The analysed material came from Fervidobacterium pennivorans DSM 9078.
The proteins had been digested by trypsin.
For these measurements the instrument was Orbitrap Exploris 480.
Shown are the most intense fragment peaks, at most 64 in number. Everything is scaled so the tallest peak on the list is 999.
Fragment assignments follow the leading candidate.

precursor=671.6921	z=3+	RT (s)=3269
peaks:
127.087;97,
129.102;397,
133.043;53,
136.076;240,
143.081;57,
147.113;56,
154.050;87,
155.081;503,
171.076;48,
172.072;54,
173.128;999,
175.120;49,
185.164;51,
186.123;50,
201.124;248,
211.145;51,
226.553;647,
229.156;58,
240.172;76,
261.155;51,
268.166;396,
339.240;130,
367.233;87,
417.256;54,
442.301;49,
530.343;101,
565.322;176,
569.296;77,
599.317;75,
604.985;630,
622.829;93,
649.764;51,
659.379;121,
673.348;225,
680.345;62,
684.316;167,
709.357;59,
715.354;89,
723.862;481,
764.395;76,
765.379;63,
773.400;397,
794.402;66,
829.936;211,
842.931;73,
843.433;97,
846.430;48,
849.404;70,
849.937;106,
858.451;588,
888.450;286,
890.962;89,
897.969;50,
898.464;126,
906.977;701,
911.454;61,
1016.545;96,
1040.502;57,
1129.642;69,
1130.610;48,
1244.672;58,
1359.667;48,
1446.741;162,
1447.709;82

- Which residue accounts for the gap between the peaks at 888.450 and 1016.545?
  The two peaks differ by 128.095; this matches lysine (K), residue mass 128.095.

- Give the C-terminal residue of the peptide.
  K = lysine.

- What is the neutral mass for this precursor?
  With 1.00728 as the proton mass, (m/z − 1.00728) × 3 = 2012.054 Da.

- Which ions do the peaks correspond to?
  y1+	147.113
y2+	261.155
y3+	417.256
y4+	530.343
y5+	659.379
y7+	888.450
y8+	1016.545
y9+	1129.642
y9++	565.322
y10+	1244.672
y10++	622.829
y11+	1359.667
y11++	680.345
y12+	1446.741
y12++	723.862
y13++	773.400
y14++	829.936
y15++	858.451
y16++	906.977
y16+++	604.985
b2+	201.124
y1-H2O+	129.102
y12-NH3++	715.354
y13-H2O++	764.395
y15-NH3++	849.937
y16-H2O++	897.969
y16-NH3++	898.464
a2+	173.128
internal PG-CO	127.087
internal PG	155.081
internal IP	211.145
internal IPG	268.166
internal PGLV	367.233
internal PGLVSD	569.296

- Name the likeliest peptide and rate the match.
  SIPGLVSDDLKNDELRNK (confidence 99%)